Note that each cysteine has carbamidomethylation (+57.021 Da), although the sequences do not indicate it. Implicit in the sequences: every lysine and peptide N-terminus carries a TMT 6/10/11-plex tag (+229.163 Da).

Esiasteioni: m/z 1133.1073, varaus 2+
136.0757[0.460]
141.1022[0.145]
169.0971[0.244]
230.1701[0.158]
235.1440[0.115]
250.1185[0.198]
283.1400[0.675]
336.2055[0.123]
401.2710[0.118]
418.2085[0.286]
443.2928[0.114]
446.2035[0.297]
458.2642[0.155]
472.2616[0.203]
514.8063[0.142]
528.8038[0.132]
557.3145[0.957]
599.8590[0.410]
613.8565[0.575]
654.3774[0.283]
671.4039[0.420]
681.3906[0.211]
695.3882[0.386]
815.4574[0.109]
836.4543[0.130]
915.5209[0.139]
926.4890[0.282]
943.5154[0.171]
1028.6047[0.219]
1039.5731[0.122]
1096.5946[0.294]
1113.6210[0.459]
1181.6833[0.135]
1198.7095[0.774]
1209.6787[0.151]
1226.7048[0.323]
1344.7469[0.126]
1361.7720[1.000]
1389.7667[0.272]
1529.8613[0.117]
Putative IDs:
1. GRLDSGQLGLYPANYVEAI 90%
Modifications: only the fixed ones; Precursor error: -0.1 ppm; Matched intensity: 77%; Cleavages seen: 8 of 18; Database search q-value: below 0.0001; Protein's organism: Mus musculus
Labelled peaks:
136.0757[0.460] [immonium Y]
141.1022[0.145] [PA-CO internal]
169.0971[0.244] [PA internal]
230.1701[0.158] [tag ion]
235.1440[0.115] [?]
250.1185[0.198] [?]
283.1400[0.675] [PAN internal]
336.2055[0.123] [?]
401.2710[0.118] [?]
418.2085[0.286] [?]
443.2928[0.114] [b2]
446.2035[0.297] [YPAN internal]
458.2642[0.155] [?]
472.2616[0.203] [?]
514.8063[0.142] [?]
528.8038[0.132] [?]
557.3145[0.957] [b9²⁺]
599.8590[0.410] [?]
613.8565[0.575] [b10²⁺]
654.3774[0.283] [b4-NH3]
671.4039[0.420] [b4]
681.3906[0.211] [?]
695.3882[0.386] [b11²⁺]
815.4574[0.109] [b6]
836.4543[0.130] [b14²⁺]
915.5209[0.139] [a7]
926.4890[0.282] [b7-NH3]
943.5154[0.171] [b7]
1028.6047[0.219] [?]
1039.5731[0.122] [b8-NH3]
1096.5946[0.294] [b9-NH3]
1113.6210[0.459] [b9]
1181.6833[0.135] [?]
1198.7095[0.774] [a10]
1209.6787[0.151] [b10-NH3]
1226.7048[0.323] [b10]
1344.7469[0.126] [?]
1361.7720[1.000] [a11]
1389.7667[0.272] [b11]
1529.8613[0.117] [?]

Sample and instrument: This sample is of Mus musculus origin. Conditions of this sample: strain: C57BL/6J background; material: hippocampus; time: postnatal day 20; extract: total proteome (phospho-enrichment flow-through), high-pH reversed-phase fraction; tmt mix: 5 control and 5 Ndr1/2 double knockout hippocampi; fraction: high-pH fraction 4. Proteolysis: trypsin. Acquired on Orbitrap Eclipse with HCD.